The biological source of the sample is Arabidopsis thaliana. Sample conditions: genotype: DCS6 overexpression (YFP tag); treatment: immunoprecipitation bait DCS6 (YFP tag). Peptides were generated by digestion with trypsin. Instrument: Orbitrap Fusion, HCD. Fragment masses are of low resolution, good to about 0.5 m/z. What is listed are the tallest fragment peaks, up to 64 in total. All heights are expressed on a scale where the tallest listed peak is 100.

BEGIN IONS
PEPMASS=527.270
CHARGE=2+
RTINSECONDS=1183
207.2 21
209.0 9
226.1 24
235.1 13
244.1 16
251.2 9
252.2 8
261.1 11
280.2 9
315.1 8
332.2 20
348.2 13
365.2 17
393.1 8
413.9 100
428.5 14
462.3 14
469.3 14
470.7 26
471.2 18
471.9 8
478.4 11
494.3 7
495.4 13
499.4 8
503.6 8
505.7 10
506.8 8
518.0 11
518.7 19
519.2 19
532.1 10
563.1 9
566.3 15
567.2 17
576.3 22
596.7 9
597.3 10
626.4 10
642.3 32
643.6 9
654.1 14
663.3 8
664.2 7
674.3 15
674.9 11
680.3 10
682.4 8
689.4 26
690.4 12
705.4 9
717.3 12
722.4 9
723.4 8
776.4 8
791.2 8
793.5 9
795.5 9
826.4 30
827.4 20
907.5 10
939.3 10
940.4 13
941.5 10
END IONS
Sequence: INHLEDANK
P(correct): 0.99
Matched intensity: 40%
Backbone bonds with an ion: 7 of 8
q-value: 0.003
Residues the ladder does not order: E5-D6
Ion assignments: 244.1 y2-NH3, 261.1 y2, 315.1 y3-NH3, 332.2 y3, 348.2 b3-NH3, 365.2 b3, 413.9 y7 2+, 470.7 y8 2+, 576.3 y5, 689.4 y6, 690.4 y6 M+1, 722.4 b6, 776.4 b7-NH3, 793.5 b7, 826.4 y7, 827.4 y7 M+1, 907.5 b8, 940.4 y8